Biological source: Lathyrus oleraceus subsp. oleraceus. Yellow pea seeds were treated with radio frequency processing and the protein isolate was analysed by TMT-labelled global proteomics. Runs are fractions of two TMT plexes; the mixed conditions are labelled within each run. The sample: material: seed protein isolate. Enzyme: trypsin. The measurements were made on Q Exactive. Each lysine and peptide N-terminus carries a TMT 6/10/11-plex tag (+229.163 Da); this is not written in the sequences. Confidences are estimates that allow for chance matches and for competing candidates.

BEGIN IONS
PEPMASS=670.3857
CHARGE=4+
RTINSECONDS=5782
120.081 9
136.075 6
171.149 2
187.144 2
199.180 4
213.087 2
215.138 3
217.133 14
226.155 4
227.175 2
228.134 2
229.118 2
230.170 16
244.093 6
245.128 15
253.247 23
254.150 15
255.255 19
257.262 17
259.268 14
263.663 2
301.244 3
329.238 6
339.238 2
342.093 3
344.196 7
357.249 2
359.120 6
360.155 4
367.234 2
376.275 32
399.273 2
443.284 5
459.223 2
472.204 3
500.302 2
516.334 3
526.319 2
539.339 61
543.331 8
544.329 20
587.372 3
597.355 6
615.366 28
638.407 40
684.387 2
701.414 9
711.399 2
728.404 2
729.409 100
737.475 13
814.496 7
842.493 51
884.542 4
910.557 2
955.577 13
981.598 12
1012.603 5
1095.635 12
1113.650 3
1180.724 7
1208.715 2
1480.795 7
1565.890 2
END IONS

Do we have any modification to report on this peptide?
The answer is no.

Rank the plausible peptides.
VNTANIIGTLIDQDPFVVYK (firm)

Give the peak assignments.
F immonium 120.081 | Y immonium 136.075 | internal TL-CO 187.144 | internal II-CO 199.180 | internal DP 213.087 | internal TL 215.138 | internal PF-CO 217.133 | internal II 227.175 | internal NI 228.134 | internal ID 229.118 | intact tag 230.170 | internal DQ 244.093 | internal PF 245.128 | a1 301.244 | b1 329.238 | internal PFV 344.196 | internal DQD 359.120 | internal DPF 360.155 | y1 376.275 | b2 443.284 | internal DPFV 459.223 | internal IDQD 472.204 | a3 516.334 | b3-H2O 526.319 | y2 539.339 | b3 544.329 | a4 587.372 | b4-H2O 597.355 | b4 615.366 | y3 638.407 | a5 701.414 | b5-H2O 711.399 | b5 729.409 | y4 737.475 | a6 814.496 | b6 842.493 | y5 884.542 | b7 955.577 | y6 981.598 | b8 1012.603 | b9-H2O 1095.635 | b9 1113.650 | b10-H2O 1208.715 | y11 1565.890